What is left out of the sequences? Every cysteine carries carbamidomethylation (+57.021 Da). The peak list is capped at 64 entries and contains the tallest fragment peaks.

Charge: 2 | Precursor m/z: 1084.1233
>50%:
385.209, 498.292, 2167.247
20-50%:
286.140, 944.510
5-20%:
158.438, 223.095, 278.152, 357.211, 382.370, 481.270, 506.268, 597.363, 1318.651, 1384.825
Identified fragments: y2 +MK = 278.15 | y4 +DI = 506.27 | y8 = 944.51 | y12 = 1384.83 | b2 +(carb)-IE = 286.14 | b3 +V = 385.21 | b4 +L = 498.29 | b5 +V = 597.36 | a3 = 357.21 | prec = 2167.25
Suggested sequence: (carb)-IEVLVADKLAKPIIDDIMK (40%); alternatively none of these (60%)

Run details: Species: Nitrososphaera viennensis EN76. Sample conditions: strain: EN76; material: cells; treatment: copper limitation (TETA chelator); time: 13 days; extract: TRIzol protein extract. The digesting enzyme was trypsin. The instrument used was Q Exactive Plus. Fragment m/z values are singly charged equivalents where a charge could be assigned, and as recorded otherwise.